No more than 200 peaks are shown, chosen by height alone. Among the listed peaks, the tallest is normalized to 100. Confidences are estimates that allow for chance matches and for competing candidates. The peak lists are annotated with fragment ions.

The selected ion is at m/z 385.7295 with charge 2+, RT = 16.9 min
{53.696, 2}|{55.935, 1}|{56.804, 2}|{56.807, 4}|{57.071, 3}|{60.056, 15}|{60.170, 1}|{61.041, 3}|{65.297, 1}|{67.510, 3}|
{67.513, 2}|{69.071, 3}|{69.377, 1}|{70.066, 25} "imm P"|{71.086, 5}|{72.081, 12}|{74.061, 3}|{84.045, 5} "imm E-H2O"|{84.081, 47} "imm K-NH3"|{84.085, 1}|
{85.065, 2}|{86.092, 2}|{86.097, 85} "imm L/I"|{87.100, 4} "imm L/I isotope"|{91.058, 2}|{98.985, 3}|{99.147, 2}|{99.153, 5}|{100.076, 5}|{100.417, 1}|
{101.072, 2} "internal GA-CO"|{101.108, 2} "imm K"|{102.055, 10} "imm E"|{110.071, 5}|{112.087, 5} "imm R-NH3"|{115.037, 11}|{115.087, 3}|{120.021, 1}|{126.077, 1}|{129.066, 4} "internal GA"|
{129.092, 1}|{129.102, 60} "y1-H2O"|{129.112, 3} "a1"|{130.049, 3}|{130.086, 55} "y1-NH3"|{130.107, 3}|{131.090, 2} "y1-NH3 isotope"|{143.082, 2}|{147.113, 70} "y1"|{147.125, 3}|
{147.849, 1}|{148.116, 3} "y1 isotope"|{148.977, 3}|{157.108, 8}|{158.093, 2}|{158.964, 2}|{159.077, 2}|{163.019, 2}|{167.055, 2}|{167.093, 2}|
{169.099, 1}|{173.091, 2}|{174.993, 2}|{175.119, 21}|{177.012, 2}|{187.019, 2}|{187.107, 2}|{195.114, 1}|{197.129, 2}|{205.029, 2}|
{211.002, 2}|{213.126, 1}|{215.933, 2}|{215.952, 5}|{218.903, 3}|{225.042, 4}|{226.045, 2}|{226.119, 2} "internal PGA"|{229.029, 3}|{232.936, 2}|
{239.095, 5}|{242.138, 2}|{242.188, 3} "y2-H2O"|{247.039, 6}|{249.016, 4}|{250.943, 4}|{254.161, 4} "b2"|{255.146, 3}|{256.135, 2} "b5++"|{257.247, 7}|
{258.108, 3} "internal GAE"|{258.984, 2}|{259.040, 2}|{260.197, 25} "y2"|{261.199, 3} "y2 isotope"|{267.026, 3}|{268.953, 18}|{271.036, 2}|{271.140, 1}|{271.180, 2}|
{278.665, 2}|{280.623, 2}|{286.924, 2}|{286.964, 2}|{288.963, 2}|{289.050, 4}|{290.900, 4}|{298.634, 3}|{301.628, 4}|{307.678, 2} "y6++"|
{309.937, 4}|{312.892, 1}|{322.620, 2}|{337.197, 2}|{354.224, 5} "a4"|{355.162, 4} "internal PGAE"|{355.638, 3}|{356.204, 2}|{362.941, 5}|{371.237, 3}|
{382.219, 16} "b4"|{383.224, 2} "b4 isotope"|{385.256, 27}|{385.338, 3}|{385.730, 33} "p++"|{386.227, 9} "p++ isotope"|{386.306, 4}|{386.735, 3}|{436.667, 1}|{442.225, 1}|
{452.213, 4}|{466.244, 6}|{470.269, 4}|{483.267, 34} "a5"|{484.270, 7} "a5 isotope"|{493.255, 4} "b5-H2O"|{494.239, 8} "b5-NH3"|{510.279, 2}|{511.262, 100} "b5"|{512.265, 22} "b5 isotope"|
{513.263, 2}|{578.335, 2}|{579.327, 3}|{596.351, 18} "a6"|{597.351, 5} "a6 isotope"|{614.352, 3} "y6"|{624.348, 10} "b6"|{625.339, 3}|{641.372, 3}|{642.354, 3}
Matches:
1. RPGAEIK (very likely)
PTMs: none
Monoisotopic mass: 769.4446 Da
Intensity explained: 65%
Bond coverage: 5 of 6
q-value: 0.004

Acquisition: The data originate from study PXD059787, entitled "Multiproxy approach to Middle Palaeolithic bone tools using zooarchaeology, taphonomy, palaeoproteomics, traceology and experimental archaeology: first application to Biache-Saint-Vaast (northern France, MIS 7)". Protein digestion was performed with trypsin. Precursors were fragmented using HCD.